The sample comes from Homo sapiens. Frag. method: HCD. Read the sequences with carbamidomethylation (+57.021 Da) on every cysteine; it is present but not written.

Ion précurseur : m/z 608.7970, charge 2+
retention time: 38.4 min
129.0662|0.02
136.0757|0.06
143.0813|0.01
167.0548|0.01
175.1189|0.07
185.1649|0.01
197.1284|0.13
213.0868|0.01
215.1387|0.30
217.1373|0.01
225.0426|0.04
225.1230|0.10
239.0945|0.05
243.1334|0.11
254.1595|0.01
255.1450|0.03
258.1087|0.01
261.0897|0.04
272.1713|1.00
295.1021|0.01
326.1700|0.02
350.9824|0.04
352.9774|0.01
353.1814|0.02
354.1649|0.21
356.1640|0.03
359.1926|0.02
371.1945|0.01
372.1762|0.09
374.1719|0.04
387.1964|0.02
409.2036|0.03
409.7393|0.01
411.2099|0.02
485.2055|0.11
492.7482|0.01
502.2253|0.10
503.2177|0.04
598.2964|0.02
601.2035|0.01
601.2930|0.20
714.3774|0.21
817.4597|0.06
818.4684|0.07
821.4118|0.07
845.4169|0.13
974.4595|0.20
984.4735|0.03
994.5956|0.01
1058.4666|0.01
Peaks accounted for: 175.1189 (y1+ +R), 272.1713 (y2+ +P), 387.1964 (y3+ +D), 502.2253 (y4+ +D), 601.2930 (y5+ +V), 714.3774 (y6+ +L), 845.4169 (y7+ +M), 974.4595 (y8+ +E), 243.1334 (b2+ +EI), 372.1762 (b3+ +E), 503.2177 (b4+ +M), 254.1595 (y2-H2O+), 255.1450 (y2-NH3+), 225.1230 (b2-H2O+), 354.1649 (b3-H2O+), 485.2055 (b4-H2O+), 215.1387 (a2+), 213.0868 (internal-DP), 261.0897 (internal-EM), 356.1640 (internal-IEM-H2O), 374.1719 (internal-IEM)
Proposed sequence: EIEMLVDDPR
Conf.: 99%
Modifications: none
Molecular formula: C51H85N13O19S
Precursor mass error: -0.9 ppm
Bond coverage: 8 of 9
Protein: FERM domain-containing protein 6 (FRMD6, Q96NE9)
Protein positions: 454-463
Species: Homo sapiens
Measured neutral mass: 1215.579 Da
Residues the ladder does not order: E1-I2